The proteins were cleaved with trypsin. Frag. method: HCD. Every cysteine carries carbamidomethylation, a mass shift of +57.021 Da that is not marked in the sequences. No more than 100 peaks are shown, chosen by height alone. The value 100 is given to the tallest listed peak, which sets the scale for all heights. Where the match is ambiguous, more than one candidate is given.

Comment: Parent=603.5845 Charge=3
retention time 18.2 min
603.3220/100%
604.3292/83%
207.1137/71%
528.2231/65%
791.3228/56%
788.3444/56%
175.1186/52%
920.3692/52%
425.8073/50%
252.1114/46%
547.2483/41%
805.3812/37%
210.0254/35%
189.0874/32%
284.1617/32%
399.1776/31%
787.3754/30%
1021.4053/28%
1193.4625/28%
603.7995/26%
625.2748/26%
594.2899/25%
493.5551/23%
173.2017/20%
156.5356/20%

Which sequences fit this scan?
NHFEPYTEDENEER
Reliability: firm, 99%
Other candidates: none

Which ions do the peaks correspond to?
528.22,b4
791.32,y6
788.34,b6
175.12,y1
920.37,y7
252.11,b2
547.25,y4
399.18,b3
1021.41,y8
625.27,b5

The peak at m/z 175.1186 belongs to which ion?
Ion y1 is the peak at m/z 175.1186: the last residue (R), charge 1+.

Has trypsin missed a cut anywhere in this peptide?
There are none.

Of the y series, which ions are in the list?
y1, y4, y6, y7 and y8.

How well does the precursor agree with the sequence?
Computed m/z 603.5835, giving +1.7 ppm error.